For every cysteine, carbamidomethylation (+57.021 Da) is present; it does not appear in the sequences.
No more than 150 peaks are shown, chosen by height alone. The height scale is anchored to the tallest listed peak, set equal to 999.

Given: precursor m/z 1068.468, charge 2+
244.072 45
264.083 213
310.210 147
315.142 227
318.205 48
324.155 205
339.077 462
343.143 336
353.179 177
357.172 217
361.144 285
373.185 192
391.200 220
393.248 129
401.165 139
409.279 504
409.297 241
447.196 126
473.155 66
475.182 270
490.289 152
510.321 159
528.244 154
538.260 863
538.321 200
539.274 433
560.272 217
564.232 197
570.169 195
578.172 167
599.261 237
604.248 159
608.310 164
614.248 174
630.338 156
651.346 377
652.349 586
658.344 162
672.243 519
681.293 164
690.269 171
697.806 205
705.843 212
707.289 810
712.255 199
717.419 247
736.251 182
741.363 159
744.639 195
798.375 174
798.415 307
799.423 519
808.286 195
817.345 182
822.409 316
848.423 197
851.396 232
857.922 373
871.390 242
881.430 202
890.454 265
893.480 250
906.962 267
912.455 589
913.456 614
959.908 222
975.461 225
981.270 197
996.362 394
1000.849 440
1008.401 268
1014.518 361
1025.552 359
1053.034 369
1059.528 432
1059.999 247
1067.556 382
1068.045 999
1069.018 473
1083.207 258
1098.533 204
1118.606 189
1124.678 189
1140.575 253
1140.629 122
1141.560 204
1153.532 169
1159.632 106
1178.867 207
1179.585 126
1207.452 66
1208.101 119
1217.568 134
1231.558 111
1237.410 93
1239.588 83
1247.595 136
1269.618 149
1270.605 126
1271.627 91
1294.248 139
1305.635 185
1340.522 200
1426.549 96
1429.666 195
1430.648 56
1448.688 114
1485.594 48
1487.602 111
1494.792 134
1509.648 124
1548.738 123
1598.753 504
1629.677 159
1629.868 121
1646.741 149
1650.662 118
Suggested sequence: LSCMTNCEDINFLSFER - 0.99
Modified residues: only the fixed ones
Formula: C89H138N24O31S3
Explained intensity: 20%
Protein's organism: Mus musculus
Measured neutral mass: 2134.921 Da
Labelled peaks: b3-18 (343.143); y4 (538.260); y5 (651.346); b6-17 (690.269); b6 (707.289); y6 (798.415); y7 (912.455); y7 iso1 (913.456); y15-17^2 (959.908); b8 (996.362); y8 (1025.552); y9 (1140.575); b10-17 (1207.452); y10 (1269.618); y11 (1429.666); b12 (1485.594)

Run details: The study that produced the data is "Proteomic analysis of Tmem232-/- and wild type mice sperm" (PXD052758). Biological source: Mus musculus. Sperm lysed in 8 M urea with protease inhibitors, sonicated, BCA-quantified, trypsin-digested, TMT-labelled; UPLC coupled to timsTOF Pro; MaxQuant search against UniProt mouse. Recorded for this sample: material: sperm from caudal epididymis; time: 8 weeks old; multiplexed genotypes: Tmem232 knockout and wild type. The enzyme used for digestion was trypsin. MS instrument: timsTOF Pro. Fragment peaks have been charge-reduced to 1+ wherever their charge could be determined.